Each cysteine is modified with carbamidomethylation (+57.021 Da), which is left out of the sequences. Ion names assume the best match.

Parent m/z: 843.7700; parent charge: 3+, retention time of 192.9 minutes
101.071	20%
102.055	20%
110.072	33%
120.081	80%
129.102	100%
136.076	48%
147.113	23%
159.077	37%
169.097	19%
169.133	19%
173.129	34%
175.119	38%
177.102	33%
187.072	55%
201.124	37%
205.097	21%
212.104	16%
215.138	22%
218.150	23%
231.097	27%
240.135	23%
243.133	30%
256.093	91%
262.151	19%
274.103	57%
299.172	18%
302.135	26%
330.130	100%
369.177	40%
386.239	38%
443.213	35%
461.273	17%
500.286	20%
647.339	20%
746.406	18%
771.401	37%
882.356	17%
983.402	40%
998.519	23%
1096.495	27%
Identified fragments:
| m/z | ion |
|---|---|
| 129.102 | y1-H2O |
| 147.113 | y1 |
| 159.077 | a2 |
| 187.072 | b2 |
| 201.124 | y2-NH3 |
| 218.150 | y2 |
| 240.135 | int PAA |
| 256.093 | b3-H2O |
| 274.103 | b3 |
| 369.177 | b4-H2O |
| 386.239 | y4 |
| 500.286 | y5 |
| 771.401 | y8 |
| 998.519 | y10 |
Candidate: DASLMVTN[Deamidated]DGATILKNIGVDNPAAK
Confidence: tentative, 45%
Alternatives: DASLMVTNDGATILKNIGVDNPAAK as its M+1 isotope (tentative, 40%)
Either deamidation, or the instrument picked a heavier isotope.
Source protein: T-complex protein 1 subunit beta (CCT2, P78371)
Position in protein: 58-82
Precursor neutral mass: 2528.288 Da

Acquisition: This sample is of Homo sapiens origin. Conditions of this sample: material: peripheral blood mononuclear cells; treatment: inflammatory stimulation; extract: cytoplasmic protein fraction; method: Q Exactive, shotgun LC-MS/MS. Digestion: trypsin. Fragmentation | HCD.